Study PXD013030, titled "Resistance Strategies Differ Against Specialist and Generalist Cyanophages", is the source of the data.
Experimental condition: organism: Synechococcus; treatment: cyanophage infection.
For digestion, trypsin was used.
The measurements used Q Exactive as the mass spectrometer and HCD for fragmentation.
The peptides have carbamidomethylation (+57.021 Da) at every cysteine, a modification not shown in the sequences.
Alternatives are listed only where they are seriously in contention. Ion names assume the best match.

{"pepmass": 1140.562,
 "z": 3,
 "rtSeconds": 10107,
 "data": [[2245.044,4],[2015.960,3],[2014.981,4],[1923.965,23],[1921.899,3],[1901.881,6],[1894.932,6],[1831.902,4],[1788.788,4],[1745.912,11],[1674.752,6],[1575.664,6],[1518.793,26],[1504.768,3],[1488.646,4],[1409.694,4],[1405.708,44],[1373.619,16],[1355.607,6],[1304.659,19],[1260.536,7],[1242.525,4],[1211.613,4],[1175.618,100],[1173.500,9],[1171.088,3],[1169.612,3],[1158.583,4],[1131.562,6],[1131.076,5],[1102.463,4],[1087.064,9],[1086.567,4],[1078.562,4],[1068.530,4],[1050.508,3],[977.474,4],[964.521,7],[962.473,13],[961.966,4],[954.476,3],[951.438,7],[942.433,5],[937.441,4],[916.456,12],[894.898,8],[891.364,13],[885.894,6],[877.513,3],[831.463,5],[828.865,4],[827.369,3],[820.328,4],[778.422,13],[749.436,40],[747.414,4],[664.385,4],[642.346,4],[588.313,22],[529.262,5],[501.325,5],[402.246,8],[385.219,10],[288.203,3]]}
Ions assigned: 288.203 y2; 385.219 y3-NH3; 402.246 y3; 588.313 y10²⁺; 664.385 y5; 778.422 y6; 820.328 b7; 827.369 b8-CH4SO; 828.865 b16-H2O²⁺; 885.894 b18-H2O²⁺; 891.364 b8; 894.898 b18²⁺; 942.433 b19-H2O²⁺; 951.438 b19²⁺; 964.521 y8; 1078.562 y9; 1102.463 b10; 1158.583 y10-NH3; 1173.500 b11; 1175.618 y10; 1242.525 b12-H2O; 1260.536 b12; 1304.659 y11; 1355.607 b13-H2O; 1373.619 b13; 1405.708 y12; 1488.646 b14; 1518.793 y13; 1575.664 b15; 1674.752 b16; 1745.912 y16; 1788.788 b18; 1901.881 b19; 2245.044 b22
Leading candidate: AAEYM(ox)THAPNASIN(deam)SVGGIITEPNSVNYVNLR
Match confidence: 95%
Elemental formula: C147H231N41O51S
Calculated mass: 3418.6463 Da
Matched intensity: 67%
Bonds covered: 20 of 31
Neutral mass: 3418.664 Da